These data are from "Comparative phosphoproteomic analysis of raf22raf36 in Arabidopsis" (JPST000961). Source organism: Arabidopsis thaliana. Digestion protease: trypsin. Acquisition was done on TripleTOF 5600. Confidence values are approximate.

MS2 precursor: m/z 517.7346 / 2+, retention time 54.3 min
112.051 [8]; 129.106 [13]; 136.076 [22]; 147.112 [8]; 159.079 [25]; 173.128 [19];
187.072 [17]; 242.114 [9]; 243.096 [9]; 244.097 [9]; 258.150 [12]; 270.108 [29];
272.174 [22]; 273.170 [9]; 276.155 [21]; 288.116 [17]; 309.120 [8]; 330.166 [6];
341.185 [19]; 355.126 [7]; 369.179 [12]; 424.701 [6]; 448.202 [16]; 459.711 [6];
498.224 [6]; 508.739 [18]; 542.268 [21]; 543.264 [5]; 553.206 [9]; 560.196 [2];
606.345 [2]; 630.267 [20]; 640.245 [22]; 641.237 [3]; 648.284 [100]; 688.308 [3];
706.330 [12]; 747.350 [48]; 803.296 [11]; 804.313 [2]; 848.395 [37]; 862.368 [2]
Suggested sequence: DATVEAGDEK, probability 99%
PTMs: none; Formula: C41H67N11O20; Calculated monoisotopic mass: 1033.4564 Da; Mass error: -1.7 ppm; Neutral mass: 1033.455 Da; Stretches of unproven order: D1-A2, E5-A6, G7-D8
Identified fragments:
112.051 [8] = unassigned; 129.106 [13] = unassigned; 136.076 [22] = unassigned; 147.112 [8] = y1; 159.079 [25] = a2; 173.128 [19] = unassigned;
187.072 [17] = b2; 242.114 [9] = unassigned; 243.096 [9] = unassigned; 244.097 [9] = unassigned; 258.150 [12] = unassigned; 270.108 [29] = b3-H2O;
272.174 [22] = unassigned; 273.170 [9] = unassigned; 276.155 [21] = y2; 288.116 [17] = b3; 309.120 [8] = unassigned; 330.166 [6] = internal-TVE;
341.185 [19] = unassigned; 355.126 [7] = unassigned; 369.179 [12] = b4-H2O; 424.701 [6] = y8++; 448.202 [16] = y4; 459.711 [6] = unassigned;
498.224 [6] = b5-H2O; 508.739 [18] = unassigned; 542.268 [21] = unassigned; 543.264 [5] = unassigned; 553.206 [9] = unassigned; 560.196 [2] = unassigned;
606.345 [2] = unassigned; 630.267 [20] = y6-H2O; 640.245 [22] = unassigned; 641.237 [3] = unassigned; 648.284 [100] = y6; 688.308 [3] = unassigned;
706.330 [12] = unassigned; 747.350 [48] = y7; 803.296 [11] = unassigned; 804.313 [2] = unassigned; 848.395 [37] = y8; 862.368 [2] = unassigned